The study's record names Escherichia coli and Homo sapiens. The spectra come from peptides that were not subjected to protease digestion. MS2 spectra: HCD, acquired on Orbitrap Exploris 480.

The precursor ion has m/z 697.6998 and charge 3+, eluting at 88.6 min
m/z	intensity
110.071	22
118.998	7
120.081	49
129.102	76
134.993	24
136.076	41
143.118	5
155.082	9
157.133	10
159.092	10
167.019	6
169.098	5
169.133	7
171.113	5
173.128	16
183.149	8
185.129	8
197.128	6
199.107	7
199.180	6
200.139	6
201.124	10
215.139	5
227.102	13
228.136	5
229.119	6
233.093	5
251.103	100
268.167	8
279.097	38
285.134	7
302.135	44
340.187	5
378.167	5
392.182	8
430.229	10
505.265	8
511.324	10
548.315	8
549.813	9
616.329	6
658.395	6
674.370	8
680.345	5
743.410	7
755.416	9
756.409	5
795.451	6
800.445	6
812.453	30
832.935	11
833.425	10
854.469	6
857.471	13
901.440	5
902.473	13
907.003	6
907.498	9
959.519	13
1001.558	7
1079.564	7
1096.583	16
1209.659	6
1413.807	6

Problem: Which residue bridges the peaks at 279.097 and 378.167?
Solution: A residue mass of 99.068, that of valine (V), matches the observed gap of 99.070.

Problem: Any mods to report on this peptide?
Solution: No, none.

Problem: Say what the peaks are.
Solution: 302.14 is y3+ +PGE, 430.23 is y4+ +K, 616.33 is y6+ +SV, 812.45 is y8+ +PV, 959.52 is y9+ +F, 1096.58 is y10+ +H, 1209.66 is y11+ +I, 743.41 is y13++ +YL, 857.47 is y15++ +DL, 907.00 is y16++ +V, 279.10 is b2+ +DY, 378.17 is b3+ +V, 1079.56 is y10-NH3+, 251.10 is a2+, 155.08 is internal PG, 169.13 is internal PV-CO, 197.13 is internal PV, 201.12 is internal DL-CO, 229.12 is internal DL, 285.13 is internal HF, 392.18 is internal DLY, 505.27 is internal DLYL, 511.32 is internal PVSVK, 110.07 is imm. H, 120.08 is imm. F, 136.08 is imm. Y, 907.50 is y16++ isotope

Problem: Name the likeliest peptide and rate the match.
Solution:
1. DYVDLYLIHFPVSVKPGE (prob. 99%)

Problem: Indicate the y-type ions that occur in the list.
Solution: y3, y4, y6, y8, y9, y10, y11, y13, y15 and y16.

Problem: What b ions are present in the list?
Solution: b2 and b3.

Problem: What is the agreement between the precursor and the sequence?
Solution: That is an error of +2.4 ppm, since the calculated m/z is 697.6981.

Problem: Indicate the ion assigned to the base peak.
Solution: The peak at m/z 251.103 is a2+: the first 2 residues (DY), charge 1+, minus CO.